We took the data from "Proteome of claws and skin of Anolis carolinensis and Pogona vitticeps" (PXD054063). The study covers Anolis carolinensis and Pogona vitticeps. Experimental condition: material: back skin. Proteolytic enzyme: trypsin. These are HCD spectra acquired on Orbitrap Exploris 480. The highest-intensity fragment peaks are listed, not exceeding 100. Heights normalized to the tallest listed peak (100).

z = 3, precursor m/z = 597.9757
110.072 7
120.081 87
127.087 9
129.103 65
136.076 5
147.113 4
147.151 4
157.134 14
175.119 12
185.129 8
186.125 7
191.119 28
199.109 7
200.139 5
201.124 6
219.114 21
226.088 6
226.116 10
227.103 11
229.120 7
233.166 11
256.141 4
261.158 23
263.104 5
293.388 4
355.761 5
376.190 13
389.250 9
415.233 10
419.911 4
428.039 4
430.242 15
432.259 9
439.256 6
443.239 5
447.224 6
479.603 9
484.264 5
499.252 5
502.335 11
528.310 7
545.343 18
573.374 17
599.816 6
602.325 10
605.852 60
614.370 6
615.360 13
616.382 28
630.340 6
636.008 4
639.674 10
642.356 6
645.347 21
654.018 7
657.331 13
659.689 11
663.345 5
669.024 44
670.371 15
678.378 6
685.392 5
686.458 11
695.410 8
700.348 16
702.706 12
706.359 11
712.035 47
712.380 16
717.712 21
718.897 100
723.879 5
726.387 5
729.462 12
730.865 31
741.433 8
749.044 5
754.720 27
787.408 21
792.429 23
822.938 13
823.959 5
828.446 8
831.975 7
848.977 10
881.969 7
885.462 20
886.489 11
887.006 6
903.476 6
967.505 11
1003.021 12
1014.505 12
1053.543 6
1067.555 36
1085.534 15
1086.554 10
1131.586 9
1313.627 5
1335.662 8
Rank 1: FALFDLAEGKSYQFR 99%
PTMs: none; Matched intensity: 24%; Order not fixed by the main ion series: S11-F14
Assigned peaks: 120.081 -> imm F; 730.865 -> y12++; 191.119 -> a2; 219.114 -> b2; 787.408 -> y13++; 885.462 -> y7; 700.348 -> y5; 1085.534 -> y9; 822.938 -> y14++; 657.331 -> y11++; 376.190 -> int. LFD; 1014.505 -> y8; 175.119 -> y1; 828.446 -> y6; 599.816 -> y10++; 447.224 -> int. ALFD; 136.076 -> imm Y; 443.239 -> y7++; 499.252 -> y8-NH3++